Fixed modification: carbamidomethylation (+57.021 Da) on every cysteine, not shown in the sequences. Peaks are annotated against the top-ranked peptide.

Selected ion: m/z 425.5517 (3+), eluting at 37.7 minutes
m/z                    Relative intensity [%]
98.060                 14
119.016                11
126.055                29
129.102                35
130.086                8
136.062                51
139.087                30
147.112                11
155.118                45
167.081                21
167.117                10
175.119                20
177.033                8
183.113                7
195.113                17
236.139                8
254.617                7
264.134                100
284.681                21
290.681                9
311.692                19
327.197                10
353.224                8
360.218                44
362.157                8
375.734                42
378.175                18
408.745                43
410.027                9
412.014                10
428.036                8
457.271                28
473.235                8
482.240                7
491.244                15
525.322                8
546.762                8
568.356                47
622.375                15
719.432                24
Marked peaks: y1 (175.12), y4 (525.32), y5 (622.38), y5++ (311.69), y6 (719.43), y6++ (360.22), y7++ (408.75), y8++ (457.27), b2-H3PO4 (167.08), b3-H3PO4 (264.13)
Match: S[+79.9663]PPPPPPPPRR (99%)
Elemental formula: C55H88N17O16P
Mass error: +0.0 ppm
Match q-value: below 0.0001
Neutral mass: 1273.633 Da
Residues the ladder does not order: S1-P3, P8-R10

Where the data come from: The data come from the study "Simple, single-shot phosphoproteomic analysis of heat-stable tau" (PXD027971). Organisms in this study: Macaca mulatta and Rattus norvegicus. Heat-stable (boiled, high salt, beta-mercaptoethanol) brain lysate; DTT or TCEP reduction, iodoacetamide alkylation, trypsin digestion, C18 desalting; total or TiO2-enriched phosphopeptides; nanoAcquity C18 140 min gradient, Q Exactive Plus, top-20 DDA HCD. Sample details: material: dorsolateral prefrontal cortex; time: 25.3 years of age; age group: aged; extract: heat-stable fraction, TiO2 phosphopeptide enrichment. The digesting enzyme was trypsin.